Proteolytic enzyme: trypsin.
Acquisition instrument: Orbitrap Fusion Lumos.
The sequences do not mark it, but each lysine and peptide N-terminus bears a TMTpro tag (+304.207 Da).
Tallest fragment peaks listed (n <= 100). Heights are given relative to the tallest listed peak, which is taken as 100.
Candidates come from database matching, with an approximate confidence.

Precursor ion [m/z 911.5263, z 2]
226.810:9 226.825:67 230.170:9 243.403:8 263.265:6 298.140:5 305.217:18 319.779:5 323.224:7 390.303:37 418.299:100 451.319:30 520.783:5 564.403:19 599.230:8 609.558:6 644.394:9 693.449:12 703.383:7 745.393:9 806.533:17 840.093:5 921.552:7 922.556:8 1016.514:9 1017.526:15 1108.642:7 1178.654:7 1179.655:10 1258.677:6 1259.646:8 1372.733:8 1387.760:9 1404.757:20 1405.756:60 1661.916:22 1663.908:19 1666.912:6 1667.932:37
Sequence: LPEAGEDLELK
Confidence: high
Calculated monoisotopic mass: 1821.0381 Da
Mass error: -0.0 ppm
Share of listed intensity explained: 47%
Cleavages seen: 7 of 10
Measured neutral mass: 1821.038 Da
Residues the ladder does not order: P2-E3, A4-E6
What each peak is: 298.140 = PEA internal, 305.217 = cleaved tag, 390.303 = a(1), 418.299 = b(1), 451.319 = y(1), 564.403 = y(2), 599.230 = PEAGED internal, 644.394 = b(3), 693.449 = y(3), 806.533 = y(4), 921.552 = y(5), 1016.514 = b(7), 1178.654 = y(8), 1179.655 = y(8)+i, 1404.757 = y(10)